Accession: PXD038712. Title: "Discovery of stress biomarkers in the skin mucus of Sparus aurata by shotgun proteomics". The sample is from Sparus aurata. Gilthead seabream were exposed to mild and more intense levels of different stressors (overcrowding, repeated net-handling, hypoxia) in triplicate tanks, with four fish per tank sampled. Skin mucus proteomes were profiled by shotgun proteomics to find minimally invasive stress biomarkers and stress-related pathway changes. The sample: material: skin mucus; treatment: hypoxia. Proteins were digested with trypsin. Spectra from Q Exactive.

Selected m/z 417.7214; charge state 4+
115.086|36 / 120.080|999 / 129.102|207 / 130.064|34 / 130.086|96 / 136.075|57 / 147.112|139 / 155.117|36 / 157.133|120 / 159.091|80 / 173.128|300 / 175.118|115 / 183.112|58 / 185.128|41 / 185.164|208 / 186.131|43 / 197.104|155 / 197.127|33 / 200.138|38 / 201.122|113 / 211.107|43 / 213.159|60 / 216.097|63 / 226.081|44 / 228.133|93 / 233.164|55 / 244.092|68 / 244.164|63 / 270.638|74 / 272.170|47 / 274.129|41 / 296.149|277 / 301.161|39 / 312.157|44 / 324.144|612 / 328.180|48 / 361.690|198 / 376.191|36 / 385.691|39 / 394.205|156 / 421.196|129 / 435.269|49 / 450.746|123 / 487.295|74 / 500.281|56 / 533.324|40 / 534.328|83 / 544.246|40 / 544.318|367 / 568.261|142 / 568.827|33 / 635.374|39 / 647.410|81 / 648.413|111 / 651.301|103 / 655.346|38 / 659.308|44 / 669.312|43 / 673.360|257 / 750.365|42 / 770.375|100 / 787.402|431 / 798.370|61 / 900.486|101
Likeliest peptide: HWPFTVINEGSRPK [99%]
Modified residues: none
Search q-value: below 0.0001
Taxon: Sparus aurata
Peak labels: 147.11 [y1], 244.16 [y2], 487.30 [y4], 544.32 [y5], 673.36 [y6], 787.40 [y7], 394.21 [y7++], 900.49 [y8], 450.75 [y8++], 500.28 [y9++], 324.14 [b2], 421.20 [b3], 568.26 [b4], 669.31 [b5], 129.10 [y1-H2O], 130.09 [y1-NH3], 655.35 [y6-H2O], 328.18 [y6-H2O++], 770.38 [y7-NH3], 385.69 [y7-NH3++], 651.30 [b5-H2O], 750.37 [b6-H2O], 296.15 [a2], 173.13 [TV-CO internal], 183.11 [TV-H2O internal], 185.16 [VI-CO internal], 200.14 [IN-CO internal], 201.12 [TV internal], 213.16 [VI internal], 216.10 [NE-CO internal], 226.08 [NE-H2O internal], 228.13 [IN internal], 244.09 [NE internal], 301.16 [GSR internal], 120.08 [F immonium], 159.09 [W immonium]